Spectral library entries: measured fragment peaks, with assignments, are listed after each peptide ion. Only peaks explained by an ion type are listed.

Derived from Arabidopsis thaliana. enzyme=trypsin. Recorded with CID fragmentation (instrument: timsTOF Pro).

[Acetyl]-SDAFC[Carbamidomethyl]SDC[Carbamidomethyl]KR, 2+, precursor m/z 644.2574
245.080(2) b2
288.125(4) a3
303.216(6) y2
316.119(26) b3
379.147(4) int. AFC[Carbamidomethyl]
413.181(2) y6²⁺
463.184(3) b4
463.246(12) y3
486.710(16) y7²⁺
513.224(3) y8-H2O²⁺
560.269(3) y4-H2O
561.259(5) y4-NH3
578.285(10) y4
579.746(13) y9²⁺
635.760(3) precursor-NH3²⁺
648.289(3) y5-NH3
665.316(29) y5
825.351(49) y6
972.411(31) y7
1043.448(23) y8
1287.529(100) precursor
Estimated confidence: 99%